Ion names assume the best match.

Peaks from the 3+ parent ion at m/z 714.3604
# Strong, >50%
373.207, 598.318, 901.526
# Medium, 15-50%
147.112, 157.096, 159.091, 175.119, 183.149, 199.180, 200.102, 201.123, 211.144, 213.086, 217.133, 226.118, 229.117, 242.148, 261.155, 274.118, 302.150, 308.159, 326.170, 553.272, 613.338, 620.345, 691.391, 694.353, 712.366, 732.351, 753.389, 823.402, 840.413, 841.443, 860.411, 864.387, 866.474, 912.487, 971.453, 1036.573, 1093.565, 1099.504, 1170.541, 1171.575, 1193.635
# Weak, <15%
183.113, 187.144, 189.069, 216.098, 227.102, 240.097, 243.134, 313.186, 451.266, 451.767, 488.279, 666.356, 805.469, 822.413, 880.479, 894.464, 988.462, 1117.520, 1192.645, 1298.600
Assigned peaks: 147.112 y1; 159.091 W immonium; 213.086 b2-H2O; 313.186 LQA internal; 326.170 b3-H2O; 373.207 y3; 598.318 y5; 694.353 y6-H2O; 712.366 y6; 822.413 y7-H2O; 823.402 y7-NH3; 840.413 y7; 971.453 y8; 1099.504 y9; 1170.541 y10; 1298.600 y11
Interpretation: ETLLSWLQAQMQNPQPEK
Chance of being right: 0.99
Calculated mass: 2140.0623 Da; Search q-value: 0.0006; Species: Mus musculus; Order taken from the database: E1-L7, P14-Q15, P16-E17

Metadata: Taxon: Mus musculus. The study asks how loss of the adaptor protein GRB2 in microglia affects brain development and cerebrospinal fluid homeostasis. Whole brains from control (Grb2 fl/fl) mice and hydrocephalic mice with microglia-specific Grb2 deletion (Cx3cr1-Cre Grb2 fl/fl) were compared by label-free proteomics. The digestion used trypsin. The measurements used Q Exactive Plus as the mass spectrometer and HCD for fragmentation.